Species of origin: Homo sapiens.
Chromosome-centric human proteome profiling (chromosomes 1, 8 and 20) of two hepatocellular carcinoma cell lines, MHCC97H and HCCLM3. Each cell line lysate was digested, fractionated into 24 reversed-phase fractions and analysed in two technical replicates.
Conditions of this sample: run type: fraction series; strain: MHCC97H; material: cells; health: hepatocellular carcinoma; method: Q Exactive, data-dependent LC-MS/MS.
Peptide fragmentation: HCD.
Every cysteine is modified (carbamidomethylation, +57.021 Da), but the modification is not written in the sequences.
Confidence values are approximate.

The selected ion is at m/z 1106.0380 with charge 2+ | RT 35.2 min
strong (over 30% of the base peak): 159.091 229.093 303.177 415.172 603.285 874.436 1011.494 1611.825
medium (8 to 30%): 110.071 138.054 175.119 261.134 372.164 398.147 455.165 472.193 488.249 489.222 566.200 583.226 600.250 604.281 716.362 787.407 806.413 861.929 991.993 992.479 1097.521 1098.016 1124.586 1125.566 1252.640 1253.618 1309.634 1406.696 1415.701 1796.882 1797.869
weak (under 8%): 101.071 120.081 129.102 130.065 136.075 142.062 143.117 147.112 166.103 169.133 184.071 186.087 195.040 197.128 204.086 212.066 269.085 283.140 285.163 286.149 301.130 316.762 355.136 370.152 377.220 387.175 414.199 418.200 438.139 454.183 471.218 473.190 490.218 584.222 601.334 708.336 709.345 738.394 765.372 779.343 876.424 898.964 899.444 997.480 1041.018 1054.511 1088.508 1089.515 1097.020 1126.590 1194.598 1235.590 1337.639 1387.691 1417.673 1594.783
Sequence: NNWGQPVYQLHSAIGQDQR [0.99]
PTMs: none | Elemental formula: C96H143N31O30 | Intensity explained: 78% | Bond coverage: 15 of 18 | Measured neutral mass: 2210.061 Da | Order not fixed by the main ion series: P6-V7, G15-Q16
Annotated peaks: Q immonium at 101.07, H immonium at 110.07, Y immonium at 136.08, W immonium at 159.09, PV-CO internal at 169.13, y1 at 175.12, GQ internal at 186.09, PV internal at 197.13, b2-NH3 at 212.07, b2 at 229.09, GQP internal at 283.14, y2-NH3 at 286.15, NW internal at 301.13, y2 at 303.18, WGQ internal at 372.16, a3 at 387.18, b3-NH3 at 398.15, IGQD internal at 414.20, b3 at 415.17, y3 at 418.20, b4-H2O at 454.18, b4-NH3 at 455.17, b4 at 472.19, QPVY internal at 488.25, b5-NH3 at 583.23, b5 at 600.25, PVYQL internal at 601.33, y5 at 603.29, y6 at 716.36, PVYQLH internal at 738.39, b7-NH3 at 779.34, y7 at 787.41, y14++ at 806.41, y15-NH3++ at 861.93, y8 at 874.44, y16++ at 898.96, y17++ at 991.99, y9 at 1011.49, precursor-H2O++ at 1097.02, precursor-NH3++ at 1097.52, precursor-NH3++ isotope at 1098.02, y10 at 1124.59, y11 at 1252.64, a11 at 1309.63, b11 at 1337.64, y12 at 1415.70, y14-NH3 at 1594.78, y14 at 1611.83, y16 at 1796.88